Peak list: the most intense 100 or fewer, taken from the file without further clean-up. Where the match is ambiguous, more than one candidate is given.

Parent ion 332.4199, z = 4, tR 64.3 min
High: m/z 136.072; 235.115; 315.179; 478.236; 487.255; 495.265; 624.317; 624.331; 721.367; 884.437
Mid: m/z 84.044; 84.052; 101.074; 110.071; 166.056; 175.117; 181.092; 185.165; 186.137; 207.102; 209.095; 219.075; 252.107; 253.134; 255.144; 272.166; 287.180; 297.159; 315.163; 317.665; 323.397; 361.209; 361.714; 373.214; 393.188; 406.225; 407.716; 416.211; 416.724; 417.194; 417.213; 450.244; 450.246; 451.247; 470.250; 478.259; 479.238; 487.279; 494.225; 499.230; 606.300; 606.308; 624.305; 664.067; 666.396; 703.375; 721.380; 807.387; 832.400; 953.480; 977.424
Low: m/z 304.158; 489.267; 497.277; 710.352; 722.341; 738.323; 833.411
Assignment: (cam)-RTYQPHNTPR (0.70); alternatively anything else (0.30)
Peak annotations: Imm-Q-NH3 (84.044); Imm-H (110.071); Imm-Y (136.072); y1 (175.117); a1 (186.137); y2-NH3 (255.144); y2 (272.166); a2 (287.180); b2-H2O (297.159); b2 (315.179); y3 (373.214); y7-H2O^2+ (416.211); a3 (450.246); b3 (478.236); b3 isotope (479.238); y4 (487.255); b4 (606.300); y5-H2O (606.308); y5 (624.317); y6-H2O (703.375); y6 (721.380); y7-NH3 (832.400); y7-NH3 isotope (833.411)

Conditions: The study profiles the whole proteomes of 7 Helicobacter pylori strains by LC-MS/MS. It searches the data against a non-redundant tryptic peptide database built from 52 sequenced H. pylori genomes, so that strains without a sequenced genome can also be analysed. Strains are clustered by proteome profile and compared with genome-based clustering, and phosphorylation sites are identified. Sample conditions: organism: Helicobacter pylori. Protease used: trypsin.